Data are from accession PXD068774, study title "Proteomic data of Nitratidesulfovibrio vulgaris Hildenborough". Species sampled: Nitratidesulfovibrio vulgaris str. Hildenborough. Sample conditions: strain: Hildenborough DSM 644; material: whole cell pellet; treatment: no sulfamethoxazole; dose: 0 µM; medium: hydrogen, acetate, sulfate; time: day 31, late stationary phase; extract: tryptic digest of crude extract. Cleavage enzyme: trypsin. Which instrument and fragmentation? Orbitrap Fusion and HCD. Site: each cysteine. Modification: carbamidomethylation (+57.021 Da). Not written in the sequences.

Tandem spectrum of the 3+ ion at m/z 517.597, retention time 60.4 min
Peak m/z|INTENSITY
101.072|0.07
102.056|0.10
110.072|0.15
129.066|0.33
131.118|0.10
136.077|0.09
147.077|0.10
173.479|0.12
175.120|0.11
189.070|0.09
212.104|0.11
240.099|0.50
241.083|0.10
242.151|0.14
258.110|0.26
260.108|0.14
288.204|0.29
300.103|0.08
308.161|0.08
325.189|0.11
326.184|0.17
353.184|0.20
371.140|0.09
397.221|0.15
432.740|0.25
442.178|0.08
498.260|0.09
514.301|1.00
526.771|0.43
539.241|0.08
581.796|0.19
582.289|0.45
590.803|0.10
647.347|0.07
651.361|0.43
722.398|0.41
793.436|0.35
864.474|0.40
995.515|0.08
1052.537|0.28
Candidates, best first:
  EQLQGMAAAHPELR | near certain
Molecular formula: C65H107N21O21S
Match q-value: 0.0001
Taxon: Nitratidesulfovibrio vulgaris
Observed mass: 1549.769 Da
Residues the ladder does not order: E1-Q2, P11-E12
What each peak is: 175.120 [y1] | 288.204 [y2] | 514.301 [y4] | 651.361 [y5] | 326.184 [y5^2] | 722.398 [y6] | 793.436 [y7] | 397.221 [y7^2] | 864.474 [y8] | 432.740 [y8^2] | 995.515 [y9] | 498.260 [y9^2] | 1052.537 [y10] | 526.771 [y10^2] | 590.803 [y11^2] | 647.347 [y12^2] | 258.110 [b2] | 581.796 [y11-H2O^2] | 582.289 [y11-NH3^2] | 240.099 [b2-H2O] | 241.083 [b2-NH3] | 353.184 [b3-H2O] | 102.056 [a1] | 189.070 [int GM] | 242.151 [int QL] | 260.108 [int GMA] | 101.072 [Imm-Q] | 110.072 [Imm-H]